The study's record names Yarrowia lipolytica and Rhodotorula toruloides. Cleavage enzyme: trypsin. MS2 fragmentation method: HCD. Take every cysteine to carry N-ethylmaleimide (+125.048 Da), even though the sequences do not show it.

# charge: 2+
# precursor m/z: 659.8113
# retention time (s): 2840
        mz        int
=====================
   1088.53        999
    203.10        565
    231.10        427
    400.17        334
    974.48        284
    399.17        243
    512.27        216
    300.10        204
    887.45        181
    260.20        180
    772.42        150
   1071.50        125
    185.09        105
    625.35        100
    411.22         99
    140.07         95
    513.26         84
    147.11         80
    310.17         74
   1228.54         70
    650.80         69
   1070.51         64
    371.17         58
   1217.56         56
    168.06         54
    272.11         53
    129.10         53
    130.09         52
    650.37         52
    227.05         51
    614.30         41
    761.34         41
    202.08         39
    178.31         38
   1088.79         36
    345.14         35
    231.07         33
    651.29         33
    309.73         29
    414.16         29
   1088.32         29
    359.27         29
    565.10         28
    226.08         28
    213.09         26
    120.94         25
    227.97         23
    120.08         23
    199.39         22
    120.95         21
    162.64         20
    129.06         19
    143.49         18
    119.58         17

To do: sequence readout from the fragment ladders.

The neutral mass is 1317.608 Da for the 2+ precursor at m/z 659.8113.

We read the y series from the C-terminus, starting from water plus a proton (19.018):
y1 147.11: +128.09 = K
y2 310.17: +163.06 = Y
y3 411.22: +101.05 = T
y4 512.27: +101.05 = T
y5 625.35: +113.08 = L/I
y6 772.42: +147.07 = F
y7 887.45: +115.03 = D
y8 974.48: +87.03 = S
y9 1088.53: +114.05 = N
y10 1217.56: +129.03 = E
From the final y ion to the full peptide (MH+): 101.06 = T

The b series is read from the N-terminus and starts from a proton (1.007):
b2 231.10: +230.09 = a gap, perhaps E + T, or M + V
b3 345.14: +114.04 = N

This spectrum was matched to TENSDFLTTYK, which has a computed mass of 1317.609 Da. Telling L from I takes more than these masses.

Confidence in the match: 99%
Annotation: 147.11 y1, 310.17 y2, 411.22 y3, 512.27 y4, 625.35 y5, 772.42 y6, 887.45 y7, 974.48 y8, 1088.53 y9, 1217.56 y10, 231.10 b2, 345.14 b3, 129.10 y1-18, 130.09 y1-17, 1070.51 y9-18, 1071.50 y9-17, 213.09 b2-18, 414.16 b4-18, 203.10 a2, 650.80 precursor-18^2+, 651.29 precursor-17^2+, 202.08 int NS, 120.08 immonium F